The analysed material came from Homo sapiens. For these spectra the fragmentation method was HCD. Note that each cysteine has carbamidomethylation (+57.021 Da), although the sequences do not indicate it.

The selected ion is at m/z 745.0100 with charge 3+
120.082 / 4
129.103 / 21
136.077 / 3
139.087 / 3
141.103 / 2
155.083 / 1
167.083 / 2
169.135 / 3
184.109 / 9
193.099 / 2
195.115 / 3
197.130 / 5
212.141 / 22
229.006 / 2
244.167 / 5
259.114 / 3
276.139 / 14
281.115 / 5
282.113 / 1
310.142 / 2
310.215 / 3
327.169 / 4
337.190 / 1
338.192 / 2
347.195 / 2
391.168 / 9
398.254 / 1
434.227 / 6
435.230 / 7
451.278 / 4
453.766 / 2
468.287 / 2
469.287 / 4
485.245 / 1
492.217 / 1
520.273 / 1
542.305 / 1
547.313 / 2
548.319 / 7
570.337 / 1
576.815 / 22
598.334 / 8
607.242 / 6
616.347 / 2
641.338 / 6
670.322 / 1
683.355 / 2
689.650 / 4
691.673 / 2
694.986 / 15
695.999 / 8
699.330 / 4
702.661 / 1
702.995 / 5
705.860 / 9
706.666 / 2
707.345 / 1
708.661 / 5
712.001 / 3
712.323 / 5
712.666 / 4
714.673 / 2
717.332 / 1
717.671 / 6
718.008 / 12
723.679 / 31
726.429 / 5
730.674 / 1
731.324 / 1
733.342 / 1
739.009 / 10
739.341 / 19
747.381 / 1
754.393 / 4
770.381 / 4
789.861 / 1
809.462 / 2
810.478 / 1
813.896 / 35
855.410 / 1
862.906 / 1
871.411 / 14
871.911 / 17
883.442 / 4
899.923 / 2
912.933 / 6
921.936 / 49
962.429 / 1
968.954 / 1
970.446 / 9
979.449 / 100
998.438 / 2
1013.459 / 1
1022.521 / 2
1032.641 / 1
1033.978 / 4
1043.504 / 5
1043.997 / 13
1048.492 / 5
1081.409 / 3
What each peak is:
y16++ 979.449
y15++ 921.936
y13++ 813.896
prec-CH4SO+++ 723.679
b2-CH4SO 212.141
y9++ 576.815
prec-NH3+++ 739.341
y14++ 13C 871.911
y14++ 871.411
b2 276.139
prec-H2O+++ 739.009
b3 391.168
y11++ 705.860
y16-H2O++ 970.446
y17+++ 695.999
y10++ 641.338
b5 607.242
y15-H2O++ 912.933
y17++ 1043.504
y2 281.115
b3-CH4SO 327.169
Imm-F 120.082
y7 883.442
y12++ 770.381
y6 754.393
b2-NH3 259.114
b9 1081.409
y8-NH3 1022.521
y5 683.355
y8++ 520.273
b4 492.217
y14-NH3++ 862.906
ID: M[Oxidation]KDTDSEEEIREAFRVFD (0.99)
Calculated monoisotopic mass: 2232.0005 Da; Precursor mass error: +3.4 ppm; Intensity explained: 64%; Precursor neutral mass: 2232.008 Da